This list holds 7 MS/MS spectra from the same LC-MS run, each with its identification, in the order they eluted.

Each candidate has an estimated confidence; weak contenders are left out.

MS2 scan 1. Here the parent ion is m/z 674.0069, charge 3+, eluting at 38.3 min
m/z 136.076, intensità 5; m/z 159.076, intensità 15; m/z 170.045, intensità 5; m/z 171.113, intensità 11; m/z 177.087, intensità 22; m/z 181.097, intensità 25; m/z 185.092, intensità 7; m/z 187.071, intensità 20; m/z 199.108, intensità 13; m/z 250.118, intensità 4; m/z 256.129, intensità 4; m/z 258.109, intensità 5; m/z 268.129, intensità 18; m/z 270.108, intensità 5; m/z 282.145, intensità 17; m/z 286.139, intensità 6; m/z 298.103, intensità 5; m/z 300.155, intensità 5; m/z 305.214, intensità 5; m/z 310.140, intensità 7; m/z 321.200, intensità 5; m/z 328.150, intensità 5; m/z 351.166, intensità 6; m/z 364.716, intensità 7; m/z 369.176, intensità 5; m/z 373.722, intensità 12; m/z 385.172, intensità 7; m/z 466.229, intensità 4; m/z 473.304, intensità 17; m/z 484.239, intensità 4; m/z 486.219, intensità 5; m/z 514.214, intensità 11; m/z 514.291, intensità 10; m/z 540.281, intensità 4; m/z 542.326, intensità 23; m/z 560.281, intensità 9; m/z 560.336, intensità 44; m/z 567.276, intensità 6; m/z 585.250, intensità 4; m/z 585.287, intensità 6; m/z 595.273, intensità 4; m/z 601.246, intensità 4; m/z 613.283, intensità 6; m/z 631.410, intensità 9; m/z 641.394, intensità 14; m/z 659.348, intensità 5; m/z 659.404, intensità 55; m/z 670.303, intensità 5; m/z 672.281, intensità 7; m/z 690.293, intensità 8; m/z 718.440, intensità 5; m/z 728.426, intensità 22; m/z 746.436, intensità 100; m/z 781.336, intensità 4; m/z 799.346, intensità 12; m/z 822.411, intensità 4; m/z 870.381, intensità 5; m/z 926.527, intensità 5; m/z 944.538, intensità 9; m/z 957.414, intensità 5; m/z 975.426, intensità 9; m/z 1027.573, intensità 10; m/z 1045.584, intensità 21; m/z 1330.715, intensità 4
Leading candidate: [TMTpro]-PASVSPTTPTSPTEGEAS
Certainty: 0.90
Other contenders: n/a
Organism: Mus musculus | Measured neutral mass: 2018.999 Da
Marked peaks: y2-H2O at 159.076 | int PT-CO at 171.113 | y2 at 177.087 | int PT-H2O at 181.097 | int SP at 185.092 | int EG at 187.071 | int PT at 199.108 | int GEA at 258.109 | int SPT-H2O at 268.129 | int PTT-H2O at 282.145 | int SPT at 286.139 | int PTT at 300.155 | tag ion at 305.214 | int PTE-H2O at 310.140 | int PTE at 328.150 | int PTEG at 385.172 | b2 at 473.304 | int PTSPT at 484.239 | int PTEGE at 514.214 | b3-H2O at 542.326 | b3 at 560.336 | int PTEGEA at 585.250 | int PTTPTS at 585.287 | int PTSPTE at 613.283 | a4 at 631.410 | b4-H2O at 641.394 | b4 at 659.404 | y7-H2O at 672.281 | y7 at 690.293 | a5 at 718.440 | b5-H2O at 728.426 | b5 at 746.436 | b7-H2O at 926.527 | b7 at 944.538 | y10-H2O at 957.414 | y10 at 975.426 | b8-H2O at 1027.573 | b8 at 1045.584 | b11 at 1330.715

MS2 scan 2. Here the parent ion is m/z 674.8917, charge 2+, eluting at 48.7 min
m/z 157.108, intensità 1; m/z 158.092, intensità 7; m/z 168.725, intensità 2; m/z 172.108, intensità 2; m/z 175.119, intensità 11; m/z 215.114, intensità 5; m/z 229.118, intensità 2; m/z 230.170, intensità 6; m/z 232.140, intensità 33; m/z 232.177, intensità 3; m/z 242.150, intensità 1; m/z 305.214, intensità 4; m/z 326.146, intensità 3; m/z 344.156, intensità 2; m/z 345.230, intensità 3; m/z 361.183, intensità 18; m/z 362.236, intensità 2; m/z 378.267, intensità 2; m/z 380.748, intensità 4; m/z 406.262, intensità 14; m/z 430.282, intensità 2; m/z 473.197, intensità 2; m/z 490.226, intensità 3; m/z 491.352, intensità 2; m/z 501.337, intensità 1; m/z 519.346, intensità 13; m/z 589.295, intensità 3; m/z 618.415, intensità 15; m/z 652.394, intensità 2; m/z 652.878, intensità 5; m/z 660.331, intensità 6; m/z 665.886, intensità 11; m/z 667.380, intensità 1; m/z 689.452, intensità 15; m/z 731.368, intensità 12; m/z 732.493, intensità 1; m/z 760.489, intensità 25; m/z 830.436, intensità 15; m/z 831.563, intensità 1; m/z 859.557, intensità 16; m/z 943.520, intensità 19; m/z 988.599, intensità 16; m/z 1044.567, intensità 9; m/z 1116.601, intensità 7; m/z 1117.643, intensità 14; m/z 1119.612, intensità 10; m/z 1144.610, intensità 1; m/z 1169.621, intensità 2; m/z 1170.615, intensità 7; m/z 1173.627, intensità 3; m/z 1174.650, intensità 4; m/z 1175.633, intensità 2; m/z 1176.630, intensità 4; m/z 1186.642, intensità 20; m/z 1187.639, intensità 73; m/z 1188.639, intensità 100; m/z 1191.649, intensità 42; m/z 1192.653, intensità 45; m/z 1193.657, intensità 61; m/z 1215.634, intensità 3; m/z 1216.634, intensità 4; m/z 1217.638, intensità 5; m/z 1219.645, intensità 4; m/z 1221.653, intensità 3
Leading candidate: [TMTpro]-TIVAAVEEGR
Certainty: 0.99
Other contenders: n/a
Measured neutral mass: 1347.769 Da
Marked peaks: y1-H2O at 157.108 | y1-NH3 at 158.092 | y1 at 175.119 | y2-NH3 at 215.114 | y2 at 232.140 | int VAA at 242.150 | tag ion at 305.214 | y3-NH3 at 344.156 | y3 at 361.183 | a1 at 378.267 | b1 at 406.262 | y4-NH3 at 473.197 | y4 at 490.226 | a2 at 491.352 | b2-H2O at 501.337 | b2 at 519.346 | y5 at 589.295 | b3 at 618.415 | y6 at 660.331 | precursor-H2O^2 at 665.886 | b4 at 689.452 | y7 at 731.368 | a5 at 732.493 | b5 at 760.489 | y8 at 830.436 | a6 at 831.563 | b6 at 859.557 | y9 at 943.520 | b7 at 988.599 | b8 at 1117.643

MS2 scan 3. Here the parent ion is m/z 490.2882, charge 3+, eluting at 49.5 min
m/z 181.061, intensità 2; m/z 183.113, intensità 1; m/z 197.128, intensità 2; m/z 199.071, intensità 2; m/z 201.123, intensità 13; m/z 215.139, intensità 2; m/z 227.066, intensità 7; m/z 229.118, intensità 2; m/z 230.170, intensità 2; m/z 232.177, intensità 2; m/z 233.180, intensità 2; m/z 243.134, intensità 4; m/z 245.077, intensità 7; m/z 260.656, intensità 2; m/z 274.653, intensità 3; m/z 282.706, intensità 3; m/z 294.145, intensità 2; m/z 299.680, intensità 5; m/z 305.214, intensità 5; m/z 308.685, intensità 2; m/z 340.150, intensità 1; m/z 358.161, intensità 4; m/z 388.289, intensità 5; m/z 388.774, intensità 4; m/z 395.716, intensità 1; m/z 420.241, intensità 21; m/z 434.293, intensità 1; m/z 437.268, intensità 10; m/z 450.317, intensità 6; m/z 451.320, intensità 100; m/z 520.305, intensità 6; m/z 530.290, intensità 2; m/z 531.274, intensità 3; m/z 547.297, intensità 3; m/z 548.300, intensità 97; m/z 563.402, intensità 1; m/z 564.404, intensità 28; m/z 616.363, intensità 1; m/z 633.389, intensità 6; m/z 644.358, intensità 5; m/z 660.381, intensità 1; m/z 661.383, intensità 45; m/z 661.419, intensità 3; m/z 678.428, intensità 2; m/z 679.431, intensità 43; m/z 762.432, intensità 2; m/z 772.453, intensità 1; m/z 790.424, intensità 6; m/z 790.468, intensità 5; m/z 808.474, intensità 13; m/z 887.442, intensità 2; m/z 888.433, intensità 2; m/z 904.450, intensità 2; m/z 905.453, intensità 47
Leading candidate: [TMTpro]-DQLEDLK[TMTpro]
Certainty: 0.99
Other contenders: n/a
Organism: Mus musculus | Measured neutral mass: 1467.843 Da
Marked peaks: int DL-CO at 201.123 | int LE-CO at 215.139 | int ED-H2O at 227.066 | int DL at 229.118 | int LE at 243.134 | int ED at 245.077 | y2^2 at 282.706 | tag ion at 305.214 | int LED-H2O at 340.150 | int LED at 358.161 | b1 at 420.241 | y1-NH3 at 434.293 | y1 at 451.320 | a2 at 520.305 | b2-H2O at 530.290 | b2-NH3 at 531.274 | b2 at 548.300 | y2 at 564.404 | a3 at 633.389 | b3-NH3 at 644.358 | b3 at 661.383 | y3-H2O at 661.419 | y3 at 679.431 | a4 at 762.432 | b4 at 790.424 | y4-H2O at 790.468 | y4 at 808.474 | b5-H2O at 887.442 | b5-NH3 at 888.433 | b5 at 905.453

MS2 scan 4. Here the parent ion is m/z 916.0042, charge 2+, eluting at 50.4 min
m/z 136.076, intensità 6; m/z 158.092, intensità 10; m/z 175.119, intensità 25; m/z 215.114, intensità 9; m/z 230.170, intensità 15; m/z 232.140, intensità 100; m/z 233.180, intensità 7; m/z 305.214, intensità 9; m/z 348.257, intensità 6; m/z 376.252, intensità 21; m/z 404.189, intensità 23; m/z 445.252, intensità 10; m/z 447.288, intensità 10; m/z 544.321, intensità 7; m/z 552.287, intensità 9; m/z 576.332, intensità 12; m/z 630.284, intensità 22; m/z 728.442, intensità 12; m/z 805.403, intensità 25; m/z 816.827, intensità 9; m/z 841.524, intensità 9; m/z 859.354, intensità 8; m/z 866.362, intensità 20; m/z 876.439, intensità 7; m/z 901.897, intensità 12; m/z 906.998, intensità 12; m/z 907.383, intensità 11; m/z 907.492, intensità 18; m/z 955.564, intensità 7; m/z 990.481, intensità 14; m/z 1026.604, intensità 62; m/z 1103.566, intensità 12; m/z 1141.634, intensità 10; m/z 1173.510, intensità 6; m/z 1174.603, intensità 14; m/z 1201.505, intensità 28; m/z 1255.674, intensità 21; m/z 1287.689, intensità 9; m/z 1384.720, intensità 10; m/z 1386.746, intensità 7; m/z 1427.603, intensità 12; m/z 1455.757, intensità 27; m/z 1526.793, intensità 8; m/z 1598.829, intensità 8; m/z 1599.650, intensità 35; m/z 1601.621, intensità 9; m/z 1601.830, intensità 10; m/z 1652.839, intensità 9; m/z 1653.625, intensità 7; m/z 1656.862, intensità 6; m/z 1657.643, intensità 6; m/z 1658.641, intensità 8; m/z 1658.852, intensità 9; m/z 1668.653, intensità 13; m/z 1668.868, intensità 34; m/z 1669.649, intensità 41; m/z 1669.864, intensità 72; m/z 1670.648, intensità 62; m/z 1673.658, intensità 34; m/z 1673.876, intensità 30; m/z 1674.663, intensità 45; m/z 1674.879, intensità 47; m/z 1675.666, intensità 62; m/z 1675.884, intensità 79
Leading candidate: [TMTpro]-AAENDANIAIVGNVR
Certainty: 0.99
Other contenders: n/a
Organism: Mus musculus | Measured neutral mass: 1829.994 Da
Marked peaks: y1-NH3 at 158.092 | y1 at 175.119 | tag ion at 305.214 | a1 at 348.257 | b1 at 376.252 | y4 at 445.252 | b2 at 447.288 | y5 at 544.321 | b3 at 576.332 | y7 at 728.442 | b5 at 805.403 | y8 at 841.524 | b6 at 876.439 | precursor-H2O^2 at 906.998 | precursor-NH3^2 at 907.492 | y9 at 955.564 | b7 at 990.481 | y10 at 1026.604 | b8 at 1103.566 | y11 at 1141.634 | b9 at 1174.603 | y12 at 1255.674 | b10 at 1287.689 | y13 at 1384.720 | b11 at 1386.746 | y14 at 1455.757

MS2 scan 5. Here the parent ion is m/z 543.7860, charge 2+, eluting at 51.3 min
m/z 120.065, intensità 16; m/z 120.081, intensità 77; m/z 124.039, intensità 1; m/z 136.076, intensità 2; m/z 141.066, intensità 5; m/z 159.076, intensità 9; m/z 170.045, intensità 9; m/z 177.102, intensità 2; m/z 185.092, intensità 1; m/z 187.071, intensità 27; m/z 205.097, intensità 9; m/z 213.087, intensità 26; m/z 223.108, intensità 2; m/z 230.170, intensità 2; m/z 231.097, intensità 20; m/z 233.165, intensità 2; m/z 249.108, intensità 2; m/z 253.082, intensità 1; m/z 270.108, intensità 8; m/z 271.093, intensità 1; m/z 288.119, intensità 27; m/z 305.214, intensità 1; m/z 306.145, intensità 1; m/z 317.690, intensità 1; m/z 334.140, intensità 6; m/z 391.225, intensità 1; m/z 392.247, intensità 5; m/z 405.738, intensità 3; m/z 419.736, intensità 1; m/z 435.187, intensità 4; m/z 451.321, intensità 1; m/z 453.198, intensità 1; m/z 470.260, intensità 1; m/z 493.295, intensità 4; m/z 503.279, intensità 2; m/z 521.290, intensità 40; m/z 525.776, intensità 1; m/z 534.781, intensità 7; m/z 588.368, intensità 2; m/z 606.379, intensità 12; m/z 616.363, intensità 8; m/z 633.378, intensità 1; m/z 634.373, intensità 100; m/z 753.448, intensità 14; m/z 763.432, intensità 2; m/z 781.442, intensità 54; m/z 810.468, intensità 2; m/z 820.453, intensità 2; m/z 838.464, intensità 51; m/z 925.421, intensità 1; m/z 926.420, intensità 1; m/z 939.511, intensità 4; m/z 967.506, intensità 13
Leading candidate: [TMTpro]-SELFGET
Certainty: 0.99
Other contenders: n/a
Organism: Mus musculus | Measured neutral mass: 1085.557 Da
Marked peaks: y1 at 120.065 | imm F at 120.081 | int GE-CO at 159.076 | int FG-CO at 177.102 | int GE at 187.071 | int FG at 205.097 | y2-H2O at 231.097 | y2 at 249.108 | y3-H2O at 288.119 | tag ion at 305.214 | int FGE at 334.140 | b1 at 392.247 | y4-H2O at 435.187 | y4 at 453.198 | a2 at 493.295 | b2-H2O at 503.279 | b2 at 521.290 | precursor-H2O^2 at 534.781 | a3 at 606.379 | b3-H2O at 616.363 | b3 at 634.373 | a4 at 753.448 | b4-H2O at 763.432 | b4 at 781.442 | a5 at 810.468 | b5-H2O at 820.453 | b5 at 838.464 | a6 at 939.511 | b6 at 967.506

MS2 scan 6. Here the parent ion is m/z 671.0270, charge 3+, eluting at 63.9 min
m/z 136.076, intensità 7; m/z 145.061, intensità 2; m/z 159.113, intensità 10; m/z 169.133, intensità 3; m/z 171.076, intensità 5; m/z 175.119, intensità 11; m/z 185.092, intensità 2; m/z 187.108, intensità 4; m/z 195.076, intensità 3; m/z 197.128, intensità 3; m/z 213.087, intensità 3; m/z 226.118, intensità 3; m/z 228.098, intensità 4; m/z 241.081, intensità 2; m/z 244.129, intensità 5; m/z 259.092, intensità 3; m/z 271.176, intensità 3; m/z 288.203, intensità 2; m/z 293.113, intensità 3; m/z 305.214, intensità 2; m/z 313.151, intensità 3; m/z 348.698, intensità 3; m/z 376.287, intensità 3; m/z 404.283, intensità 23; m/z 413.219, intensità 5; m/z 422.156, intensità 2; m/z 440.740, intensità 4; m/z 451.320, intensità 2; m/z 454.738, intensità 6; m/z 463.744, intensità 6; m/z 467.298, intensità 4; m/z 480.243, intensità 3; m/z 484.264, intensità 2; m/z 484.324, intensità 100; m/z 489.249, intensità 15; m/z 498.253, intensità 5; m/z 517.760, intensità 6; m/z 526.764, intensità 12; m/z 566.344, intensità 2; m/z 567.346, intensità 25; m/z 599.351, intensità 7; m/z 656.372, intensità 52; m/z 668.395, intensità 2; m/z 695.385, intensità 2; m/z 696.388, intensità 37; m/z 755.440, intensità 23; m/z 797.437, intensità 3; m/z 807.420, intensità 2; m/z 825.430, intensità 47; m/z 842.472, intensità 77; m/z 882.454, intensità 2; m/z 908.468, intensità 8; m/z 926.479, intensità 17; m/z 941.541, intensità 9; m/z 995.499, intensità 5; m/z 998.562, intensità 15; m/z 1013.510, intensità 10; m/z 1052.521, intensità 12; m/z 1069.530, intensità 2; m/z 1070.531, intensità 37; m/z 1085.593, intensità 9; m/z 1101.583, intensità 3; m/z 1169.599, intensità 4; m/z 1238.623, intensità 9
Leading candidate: [TMTpro]-VYEETSGVSVGDPVLR
Certainty: 0.99
Other contenders: n/a
Organism: Mus musculus | Measured neutral mass: 2010.059 Da
Marked peaks: imm Y at 136.076 | int SG at 145.061 | int VS-CO at 159.113 | int PV-CO at 169.133 | y1 at 175.119 | int DP-CO at 185.092 | int VS at 187.108 | int PV at 197.128 | int DP at 213.087 | int SGV-H2O at 226.118 | int EE-H2O at 241.081 | int SGV at 244.129 | int EE at 259.092 | y2-NH3 at 271.176 | y2 at 288.203 | int YE at 293.113 | tag ion at 305.214 | a1 at 376.287 | b1 at 404.283 | int YEE at 422.156 | y4-NH3 at 467.298 | y4 at 484.324 | b2 at 567.346 | y5 at 599.351 | y6 at 656.372 | a3 at 668.395 | b3 at 696.388 | y7 at 755.440 | a4 at 797.437 | b4-H2O at 807.420 | b4 at 825.430 | y8 at 842.472 | b5-H2O at 908.468 | b5 at 926.479 | y9 at 941.541 | b6-H2O at 995.499 | y10 at 998.562 | b6 at 1013.510 | b7-H2O at 1052.521 | b7 at 1070.531 | y11 at 1085.593 | b8 at 1169.599 | b9-H2O at 1238.623

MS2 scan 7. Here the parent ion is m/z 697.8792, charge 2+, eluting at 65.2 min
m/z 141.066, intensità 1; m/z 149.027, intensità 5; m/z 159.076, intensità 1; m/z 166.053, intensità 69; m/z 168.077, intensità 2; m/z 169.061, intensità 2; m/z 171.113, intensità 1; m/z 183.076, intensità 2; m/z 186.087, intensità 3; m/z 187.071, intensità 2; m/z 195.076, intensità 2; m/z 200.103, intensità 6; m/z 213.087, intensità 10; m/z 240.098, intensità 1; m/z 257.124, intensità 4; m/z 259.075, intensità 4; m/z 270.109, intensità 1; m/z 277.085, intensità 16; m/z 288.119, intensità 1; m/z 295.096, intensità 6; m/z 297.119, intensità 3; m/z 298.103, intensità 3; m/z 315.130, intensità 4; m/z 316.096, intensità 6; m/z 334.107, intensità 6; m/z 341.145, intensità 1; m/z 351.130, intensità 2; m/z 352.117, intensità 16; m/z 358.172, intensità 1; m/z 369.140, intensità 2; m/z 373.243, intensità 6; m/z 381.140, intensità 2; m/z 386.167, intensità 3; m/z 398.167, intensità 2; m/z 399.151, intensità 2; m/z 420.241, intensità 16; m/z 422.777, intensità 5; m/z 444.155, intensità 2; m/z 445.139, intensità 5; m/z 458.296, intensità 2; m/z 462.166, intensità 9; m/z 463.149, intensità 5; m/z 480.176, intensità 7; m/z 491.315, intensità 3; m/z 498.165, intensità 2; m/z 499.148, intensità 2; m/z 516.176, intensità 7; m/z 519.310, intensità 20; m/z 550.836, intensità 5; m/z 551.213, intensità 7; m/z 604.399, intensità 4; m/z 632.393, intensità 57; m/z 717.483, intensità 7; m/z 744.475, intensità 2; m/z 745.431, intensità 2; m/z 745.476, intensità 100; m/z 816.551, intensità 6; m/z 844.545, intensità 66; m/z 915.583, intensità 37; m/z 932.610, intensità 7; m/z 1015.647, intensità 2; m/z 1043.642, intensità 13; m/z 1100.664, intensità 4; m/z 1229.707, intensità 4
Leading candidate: [TMTpro]-DVLLVAQGEM[Oxidation]
Certainty: 0.99
Other contenders: n/a
Organism: Mus musculus | Measured neutral mass: 1393.744 Da
Marked peaks: int GE-CO at 159.076 | y1 at 166.053 | int GE-H2O at 169.061 | int VA at 171.113 | int QG at 186.087 | int GE at 187.071 | int AQ at 200.103 | int AQG at 257.124 | y2-H2O at 277.085 | y3-CH4SO at 288.119 | y2 at 295.096 | int QGE-H2O at 297.119 | int QGE at 315.130 | y3-H2O at 334.107 | y3 at 352.117 | int AQGE at 386.167 | b1 at 420.241 | y4-H2O at 462.166 | y4-NH3 at 463.149 | y4 at 480.176 | a2 at 491.315 | b2 at 519.310 | y5 at 551.213 | a3 at 604.399 | b3 at 632.393 | a4 at 717.483 | b4 at 745.476 | a5 at 816.551 | b5 at 844.545 | b6 at 915.583 | a7 at 1015.647 | b7 at 1043.642 | b8 at 1100.664 | b9 at 1229.707

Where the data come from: Biological source: Mus musculus. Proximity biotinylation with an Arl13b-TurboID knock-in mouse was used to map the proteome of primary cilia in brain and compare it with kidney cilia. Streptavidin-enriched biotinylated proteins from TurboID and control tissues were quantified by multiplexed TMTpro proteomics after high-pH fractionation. Recorded for this sample: extract: streptavidin-enriched biotinylated proteins; fraction: fraction 3. Enzyme: trypsin. Ions fragmented via HCD.